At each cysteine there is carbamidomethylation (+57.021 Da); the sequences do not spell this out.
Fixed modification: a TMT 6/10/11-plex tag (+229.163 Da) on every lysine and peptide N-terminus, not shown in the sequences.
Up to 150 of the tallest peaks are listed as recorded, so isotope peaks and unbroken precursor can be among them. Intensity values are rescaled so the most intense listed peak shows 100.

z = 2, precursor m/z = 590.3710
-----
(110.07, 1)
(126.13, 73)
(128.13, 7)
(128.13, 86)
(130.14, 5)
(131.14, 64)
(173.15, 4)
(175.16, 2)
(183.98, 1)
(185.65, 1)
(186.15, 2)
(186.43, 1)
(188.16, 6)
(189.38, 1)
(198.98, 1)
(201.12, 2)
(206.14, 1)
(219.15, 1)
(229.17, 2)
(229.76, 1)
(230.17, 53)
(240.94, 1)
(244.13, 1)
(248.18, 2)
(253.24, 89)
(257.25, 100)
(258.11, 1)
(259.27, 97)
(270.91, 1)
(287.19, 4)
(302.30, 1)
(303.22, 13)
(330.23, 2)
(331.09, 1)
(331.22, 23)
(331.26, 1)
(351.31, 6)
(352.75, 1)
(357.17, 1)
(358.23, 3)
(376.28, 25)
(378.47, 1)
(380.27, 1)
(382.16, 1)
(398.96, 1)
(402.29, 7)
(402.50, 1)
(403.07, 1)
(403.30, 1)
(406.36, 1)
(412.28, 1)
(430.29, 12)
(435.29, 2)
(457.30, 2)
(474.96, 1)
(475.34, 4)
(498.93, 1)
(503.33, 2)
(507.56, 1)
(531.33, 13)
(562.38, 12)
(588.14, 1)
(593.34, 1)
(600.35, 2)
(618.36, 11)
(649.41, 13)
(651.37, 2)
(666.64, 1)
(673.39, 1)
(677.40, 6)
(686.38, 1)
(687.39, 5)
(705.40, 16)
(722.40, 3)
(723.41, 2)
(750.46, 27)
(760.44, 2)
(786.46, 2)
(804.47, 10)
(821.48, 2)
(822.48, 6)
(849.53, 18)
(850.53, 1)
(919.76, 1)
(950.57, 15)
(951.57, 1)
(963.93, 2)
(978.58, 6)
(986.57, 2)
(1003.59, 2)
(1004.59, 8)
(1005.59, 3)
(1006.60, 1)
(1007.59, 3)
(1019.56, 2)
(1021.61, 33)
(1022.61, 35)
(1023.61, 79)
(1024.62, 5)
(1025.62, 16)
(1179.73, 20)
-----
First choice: TVTSSVK 0.99
PTMs: only the fixed ones; Molecular formula: C46[13C]8H96N10[15N]2O16; Calculated mass: 1178.7276 Da; Mass error: -0.2 ppm; Share of listed intensity explained: 47%; Bonds covered: 6 of 6; Protein match: Chromo domain-containing protein (MGAL_10B082718, A0A8B6CJE0); Protein's organism: Mytilus galloprovincialis; Observed mass: 1178.727 Da; Residues the ladder does not order: none
Peak annotations:
y1 376.28
y2 475.34
y3 562.38
y4 649.41
y5 750.46
y6 849.53
b1 331.22
b2 430.29
b3 531.33
b4 618.36
b5 705.40
b6 804.47
b2-H2O 412.28
b4-H2O 600.35
b5-H2O 687.39
b6-H2O 786.46
a1 303.22
a2 402.29
a3 503.33
a5 677.40
parent 1179.73
intact tag 230.17
tag reporter 126.13
tag reporter 128.13
tag reporter 128.13
tag reporter 130.14
tag reporter 131.14
a2 13C 403.30
y6 13C 850.53

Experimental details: Sample source (organism): Mytilus galloprovincialis. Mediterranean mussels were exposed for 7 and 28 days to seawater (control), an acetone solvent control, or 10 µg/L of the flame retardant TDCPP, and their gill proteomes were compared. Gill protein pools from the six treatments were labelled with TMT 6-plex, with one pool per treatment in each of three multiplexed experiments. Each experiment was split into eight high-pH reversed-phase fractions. Recorded for this sample: run type: fraction series; material: gills; mixed conditions: control, solvent control (acetone) and TDCPP 10 µg/L at 7 and 28 days; extract: high pH reversed-phase peptide fraction; fraction: fraction 6. The proteins underwent trypsin digestion. Analysis was carried out on LTQ Orbitrap Elite.